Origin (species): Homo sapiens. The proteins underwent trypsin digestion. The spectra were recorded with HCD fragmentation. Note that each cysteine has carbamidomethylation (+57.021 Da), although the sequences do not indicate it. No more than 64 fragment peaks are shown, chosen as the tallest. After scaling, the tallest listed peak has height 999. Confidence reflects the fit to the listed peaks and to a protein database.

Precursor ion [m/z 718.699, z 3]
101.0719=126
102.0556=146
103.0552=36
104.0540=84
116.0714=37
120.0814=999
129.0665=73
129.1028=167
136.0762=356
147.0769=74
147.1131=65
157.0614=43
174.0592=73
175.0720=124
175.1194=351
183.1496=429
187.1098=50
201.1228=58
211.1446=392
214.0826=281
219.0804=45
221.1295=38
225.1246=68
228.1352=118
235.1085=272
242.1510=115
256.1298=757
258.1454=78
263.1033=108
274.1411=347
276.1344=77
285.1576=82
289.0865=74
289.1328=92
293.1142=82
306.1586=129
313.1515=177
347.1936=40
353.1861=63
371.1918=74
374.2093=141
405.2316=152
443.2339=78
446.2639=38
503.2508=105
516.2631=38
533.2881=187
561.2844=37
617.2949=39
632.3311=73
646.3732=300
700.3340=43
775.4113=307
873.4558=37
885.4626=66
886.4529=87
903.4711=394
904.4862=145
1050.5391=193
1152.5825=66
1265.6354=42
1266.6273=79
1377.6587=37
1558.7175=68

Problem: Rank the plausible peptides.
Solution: SSVLPLYENTFQELQVMR (confidence 0.99)

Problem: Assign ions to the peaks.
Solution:
175.1194: y1
306.1586: y2
405.2316: y3
533.2881: y4
646.3732: y5
775.4113: y6
903.4711: y7
1050.5391: y8
1265.6354: y10
175.0720: b2
274.1411: b3
289.1328: y2-NH3
516.2631: y4-NH3
885.4626: y7-H2O
886.4529: y7-NH3
443.2339: y7-H2O++
1377.6587: y11-NH3
157.0614: b2-H2O
256.1298: b3-H2O
147.0769: a2
183.1496: int(LP-CO)
187.1098: int(SV)
211.1446: int(LP)
228.1352: int(QV)
242.1510: int(LQ)
276.1344: int(FQ)
293.1142: int(YE)
353.1861: int(QEL-H2O)
371.1918: int(QEL)
374.2093: int(PLY)
503.2508: int(PLYE)
617.2949: int(PLYEN)
101.0719: imm. Q
102.0556: imm. E
104.0540: imm. M
120.0814: imm. F
136.0762: imm. Y

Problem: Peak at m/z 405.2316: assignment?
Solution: Assignment for m/z 405.2316: y3, i.e. the last 3 residues (VMR), charge 1+.

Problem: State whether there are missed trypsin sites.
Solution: Count: 0.

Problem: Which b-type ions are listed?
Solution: b2 and b3.